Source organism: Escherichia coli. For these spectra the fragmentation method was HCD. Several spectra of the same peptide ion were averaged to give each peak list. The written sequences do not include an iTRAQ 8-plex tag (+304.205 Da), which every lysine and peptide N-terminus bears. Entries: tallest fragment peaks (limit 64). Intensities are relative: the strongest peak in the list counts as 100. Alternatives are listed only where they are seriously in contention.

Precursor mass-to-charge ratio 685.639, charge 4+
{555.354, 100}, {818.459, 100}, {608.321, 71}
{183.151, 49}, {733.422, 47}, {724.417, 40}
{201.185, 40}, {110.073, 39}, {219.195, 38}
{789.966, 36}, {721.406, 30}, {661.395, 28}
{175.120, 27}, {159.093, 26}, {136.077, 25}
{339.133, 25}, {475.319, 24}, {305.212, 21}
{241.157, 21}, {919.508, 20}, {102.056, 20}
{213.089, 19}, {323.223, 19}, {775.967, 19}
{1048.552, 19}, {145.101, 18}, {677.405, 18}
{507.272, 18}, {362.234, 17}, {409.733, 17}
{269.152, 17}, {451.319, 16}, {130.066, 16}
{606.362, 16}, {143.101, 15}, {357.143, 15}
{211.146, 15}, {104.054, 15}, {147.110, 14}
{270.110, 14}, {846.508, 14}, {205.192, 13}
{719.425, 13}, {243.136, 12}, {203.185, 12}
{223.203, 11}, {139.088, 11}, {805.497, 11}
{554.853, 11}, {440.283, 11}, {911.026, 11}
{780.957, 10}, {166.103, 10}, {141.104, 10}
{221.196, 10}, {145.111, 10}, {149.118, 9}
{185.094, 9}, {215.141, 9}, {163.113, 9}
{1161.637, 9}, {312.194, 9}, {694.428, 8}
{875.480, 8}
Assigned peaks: 555.354 -> b5++, 818.459 -> y7, 608.321 -> y5, 183.151 -> internal-PI-CO, 733.422 -> b9++, 724.417 -> b9-H2O++, 789.966 -> b10++, 721.406 -> y6, 661.395 -> b7++, 175.120 -> y1, 475.319 -> b2, 305.212 -> intact tag, 919.508 -> y8, 102.056 -> immonium E, 213.089 -> internal-PD, 1048.552 -> y9, 677.405 -> b4, 507.272 -> y4, 362.234 -> b1, 409.733 -> y7++, 606.362 -> b3, 357.143 -> internal-PDGS, 211.146 -> internal-PI, 104.054 -> immonium M, 270.110 -> internal-PDG, 846.508 -> b11++, 243.136 -> internal-IE, 911.026 -> b12++, 780.957 -> b10-H2O++, 185.094 -> internal-PD-CO, 215.141 -> internal-IT, 1161.637 -> y10, 312.194 -> internal-TPI
ID: GLMAKPDGSIIETPITANFR, probability 99%
PTMs: only the fixed ones
Molecular formula: C108[13C]14H203N31[15N]2O35S
Calculated mass: 2738.5250 Da
Source protein: DNA-directed RNA polymerase subunit beta' (rpoC, P0A8T7)
Protein's organism: Escherichia coli